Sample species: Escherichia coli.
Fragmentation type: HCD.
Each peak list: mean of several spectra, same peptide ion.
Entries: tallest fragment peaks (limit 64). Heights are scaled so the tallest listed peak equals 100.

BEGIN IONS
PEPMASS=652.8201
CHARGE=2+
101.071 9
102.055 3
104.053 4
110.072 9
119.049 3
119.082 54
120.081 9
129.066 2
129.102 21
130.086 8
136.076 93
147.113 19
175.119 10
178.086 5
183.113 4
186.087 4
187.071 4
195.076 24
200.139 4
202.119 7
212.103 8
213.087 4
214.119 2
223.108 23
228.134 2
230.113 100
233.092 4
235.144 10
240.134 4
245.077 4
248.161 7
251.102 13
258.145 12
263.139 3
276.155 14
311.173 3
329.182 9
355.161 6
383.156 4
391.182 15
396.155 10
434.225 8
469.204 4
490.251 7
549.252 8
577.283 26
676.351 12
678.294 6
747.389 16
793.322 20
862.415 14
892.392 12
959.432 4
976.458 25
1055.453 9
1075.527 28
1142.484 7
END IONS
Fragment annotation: y1 +K (147.113) | y2 +E (276.155) | y3 +D (391.182) | y4 +V (490.251) | y5 +S (577.283) | y6 +V (676.351) | y7 +A (747.389) | y8 +N(deam) (862.415) | y9 +N (976.458) | y10 +V (1075.527) | b2 +TQ (230.113) | b3 +V (329.182) | y1-H2O (129.102) | y1-NH3 (130.086) | y2-H2O (258.145) | y9-NH3 (959.432) | b2-H2O (212.103) | b2-NH3 (213.087) | b3-H2O (311.173) | a2 (202.119) | int N(deam)A (187.071) | int QV-CO (200.139) | int VN (214.119) | int QV (228.134) | int DE (245.077) | Q immonium (101.071) | E immonium (102.055)
Top hit: TQVNN(deam)AVSVDEK
How sure: 0.98
Competing matches: n/a
Molecular formula: C53H89N15O23
Share of listed intensity explained: 50%
Source protein: PTS system mannose-specific EIIAB component (manX, P69797)
Protein positions: 275-286
Taxon: Escherichia coli